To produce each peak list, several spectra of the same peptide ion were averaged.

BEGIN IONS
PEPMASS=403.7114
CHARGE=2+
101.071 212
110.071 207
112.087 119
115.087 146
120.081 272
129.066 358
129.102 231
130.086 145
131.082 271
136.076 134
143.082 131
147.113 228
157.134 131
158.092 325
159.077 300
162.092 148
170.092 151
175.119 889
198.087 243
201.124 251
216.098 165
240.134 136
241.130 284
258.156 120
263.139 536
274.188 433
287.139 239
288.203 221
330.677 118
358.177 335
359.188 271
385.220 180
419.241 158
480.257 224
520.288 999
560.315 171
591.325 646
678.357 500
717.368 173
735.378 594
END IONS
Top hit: AGSATRPF, 99%
PTMs: none
Elemental formula: C35H55N11O11
Share of listed intensity explained: 55%
Cleavages seen: 6 of 7
Source protein: Acetyl-coenzyme A synthetase (acs, P27550)
Species: Escherichia coli
Assignments: y4 (520.288) | y5 (591.325) | y7 (735.378) | y2 (263.139) | y6 (678.357) | b2 (129.066) | internal SA (159.077) | F immonium (120.081) | internal SA-28 (131.082) | y7-18^2 (359.188) | b3-18 (198.087) | b4 (287.139) | a2 (101.071) | y7-18 (717.368) | b3 (216.098) | y3 (419.241) | internal TR (258.156) | R-17 immonium (112.087) | y6-18^2 (330.677)

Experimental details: The analysed material came from Escherichia coli. Tandem mass spectra were obtained by HCD.